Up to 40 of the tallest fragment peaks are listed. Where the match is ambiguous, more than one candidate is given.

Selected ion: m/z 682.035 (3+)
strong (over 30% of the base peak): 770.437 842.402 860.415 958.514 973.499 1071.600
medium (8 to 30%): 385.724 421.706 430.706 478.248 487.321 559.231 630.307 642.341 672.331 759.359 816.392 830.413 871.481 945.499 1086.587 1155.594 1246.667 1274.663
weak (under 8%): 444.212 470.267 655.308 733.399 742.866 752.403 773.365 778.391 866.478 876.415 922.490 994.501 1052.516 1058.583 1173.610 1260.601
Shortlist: {"IRDSSAETLLSTPWPSRK": "90%"}
Theoretical neutral mass: 2043.0749 Da | Cleavages seen: 6 of 17 | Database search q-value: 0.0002 | Neutral mass: 2043.083 Da | Residues whose order the peaks leave open: I1-E7, P13-K18
Explained peaks:
y6^2+	385.724
b8-H2O^2+	421.706
b8^2+	430.706
y4-NH3	470.267
b9-H2O^2+	478.248
b7	759.359
y6	770.437
b8-H2O	842.402
b8	860.415
y7	871.481
a9	945.499
y8	958.514
b9	973.499
a10	1058.583
y9	1071.600
b10	1086.587
b11-H2O	1155.594
b11	1173.610
a12	1246.667
b12	1274.663

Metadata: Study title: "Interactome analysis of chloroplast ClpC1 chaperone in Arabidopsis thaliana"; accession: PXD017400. Taxonomy: Arabidopsis thaliana. The sample: material: rosette leaf, StrepTactin affinity eluate. The proteins had been digested by trypsin. MS/MS acquired on Q Exactive.